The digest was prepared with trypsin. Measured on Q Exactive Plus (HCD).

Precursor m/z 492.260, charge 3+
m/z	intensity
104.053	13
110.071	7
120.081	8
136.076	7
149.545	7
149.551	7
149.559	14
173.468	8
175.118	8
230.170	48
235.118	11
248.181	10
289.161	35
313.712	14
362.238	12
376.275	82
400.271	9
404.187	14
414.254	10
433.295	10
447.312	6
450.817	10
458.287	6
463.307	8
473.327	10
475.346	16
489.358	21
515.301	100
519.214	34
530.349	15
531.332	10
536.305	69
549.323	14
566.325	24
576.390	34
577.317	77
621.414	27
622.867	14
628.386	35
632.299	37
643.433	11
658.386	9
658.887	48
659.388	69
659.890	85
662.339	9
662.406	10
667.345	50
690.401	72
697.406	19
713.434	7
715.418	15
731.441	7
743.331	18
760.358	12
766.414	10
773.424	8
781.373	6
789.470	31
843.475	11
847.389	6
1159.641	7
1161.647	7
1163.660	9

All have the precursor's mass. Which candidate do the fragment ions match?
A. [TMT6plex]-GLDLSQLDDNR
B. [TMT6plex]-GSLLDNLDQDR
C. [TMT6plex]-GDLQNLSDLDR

It is A, [TMT6plex]-GLDLSQLDDNR.

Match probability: 0.99
Explained peaks: {"175.12": "y1", "230.17": "cleaved tag", "289.16": "y2", "400.27": "b2", "404.19": "y3", "515.30": "b3", "519.21": "y4", "628.39": "b4", "632.30": "y5", "697.41": "b5-H2O", "715.42": "b5", "743.33": "y6-NH3", "760.36": "y6", "843.48": "b6", "847.39": "y7"}